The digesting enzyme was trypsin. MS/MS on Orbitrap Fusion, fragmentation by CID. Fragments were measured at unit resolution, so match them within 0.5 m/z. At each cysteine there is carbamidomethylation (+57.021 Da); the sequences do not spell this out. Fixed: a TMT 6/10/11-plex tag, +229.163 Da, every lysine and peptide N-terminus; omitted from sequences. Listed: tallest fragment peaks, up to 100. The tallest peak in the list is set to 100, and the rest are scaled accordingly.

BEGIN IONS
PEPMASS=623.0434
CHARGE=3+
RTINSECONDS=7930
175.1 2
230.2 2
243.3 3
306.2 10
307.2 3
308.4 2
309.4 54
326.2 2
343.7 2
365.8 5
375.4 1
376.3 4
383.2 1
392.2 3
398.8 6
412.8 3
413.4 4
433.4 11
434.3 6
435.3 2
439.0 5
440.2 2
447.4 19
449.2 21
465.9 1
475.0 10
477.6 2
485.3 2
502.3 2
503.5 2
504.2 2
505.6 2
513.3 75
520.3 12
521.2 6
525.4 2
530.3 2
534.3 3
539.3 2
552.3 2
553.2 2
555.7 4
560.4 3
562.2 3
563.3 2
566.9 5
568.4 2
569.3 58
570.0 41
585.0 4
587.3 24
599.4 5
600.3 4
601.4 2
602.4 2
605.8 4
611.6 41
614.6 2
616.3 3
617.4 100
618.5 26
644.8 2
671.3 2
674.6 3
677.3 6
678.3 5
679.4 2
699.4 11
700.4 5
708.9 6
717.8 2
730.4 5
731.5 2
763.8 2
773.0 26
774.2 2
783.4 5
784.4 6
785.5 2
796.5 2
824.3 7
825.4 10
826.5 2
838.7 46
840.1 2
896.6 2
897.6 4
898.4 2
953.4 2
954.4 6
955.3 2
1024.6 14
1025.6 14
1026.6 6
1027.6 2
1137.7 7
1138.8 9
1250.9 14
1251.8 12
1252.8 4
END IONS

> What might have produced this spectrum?
LLNEPPMLLPSGK
P(correct): 99%

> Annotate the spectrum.
  309.4 y4 2+
  365.8 y5 2+
  376.3 y1
  433.4 y2
  447.4 b6 2+
  520.3 y3
  521.2 y3 iso1
  569.3 b8 2+
  585.0 y9 2+
  599.4 y4-H2O
  617.4 y4
  618.5 y4 iso1
  699.4 b4
  700.4 b4 iso1
  708.9 b11-H2O 2+
  730.4 y5
  731.5 y5 iso1
  1024.6 b7
  1137.7 b8
  1250.9 b9
  1251.8 b9 iso1

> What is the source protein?
Uncharacterized protein (PAPYR_5497, A0ABQ8ULB7), residues 246 to 258.

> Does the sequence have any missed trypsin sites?
None present.

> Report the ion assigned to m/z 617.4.
m/z 617.4 = y4; the last 4 residues (PSGK), charge 1+.